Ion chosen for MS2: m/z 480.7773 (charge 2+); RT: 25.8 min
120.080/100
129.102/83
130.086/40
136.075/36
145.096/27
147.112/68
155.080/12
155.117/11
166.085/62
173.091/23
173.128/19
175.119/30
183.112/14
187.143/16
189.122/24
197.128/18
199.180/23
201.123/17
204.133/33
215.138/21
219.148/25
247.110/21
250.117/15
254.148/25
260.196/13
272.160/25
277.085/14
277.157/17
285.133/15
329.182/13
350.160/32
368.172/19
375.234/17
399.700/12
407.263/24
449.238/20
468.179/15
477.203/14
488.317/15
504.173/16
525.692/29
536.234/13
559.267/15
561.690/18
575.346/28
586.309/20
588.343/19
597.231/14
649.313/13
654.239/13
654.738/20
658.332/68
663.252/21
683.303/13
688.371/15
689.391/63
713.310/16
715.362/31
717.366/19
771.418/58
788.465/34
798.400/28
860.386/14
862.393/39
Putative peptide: ATVNSIISR
Chance of being right: 50%
Lower-ranked matches: ATVNSLISR (prob. 50%)
Ion assignments, assuming the first:
- y(6), 689.391
- y(7), 788.465
- y(1), 175.119
- y(5), 575.346
- a(2), 145.096
- b(3), 272.160
- b(3)-18, 254.148
- b(2), 173.091
- b(6), 586.309
- y(3), 375.234
- y(4), 488.317
- b(2)-18, 155.080

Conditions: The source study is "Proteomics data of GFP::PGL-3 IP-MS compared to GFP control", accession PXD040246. Source organism: Caenorhabditis elegans. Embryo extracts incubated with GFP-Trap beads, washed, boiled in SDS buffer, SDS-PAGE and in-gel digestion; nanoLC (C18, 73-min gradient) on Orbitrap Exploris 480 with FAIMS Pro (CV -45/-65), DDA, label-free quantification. Sample details: material: embryos; treatment: heat stress (26 °C); extract: GFP-Trap immunoprecipitation. Digestion of the proteins employed trypsin. The fragmentation method was HCD, and the measurements were made on Orbitrap Exploris 480.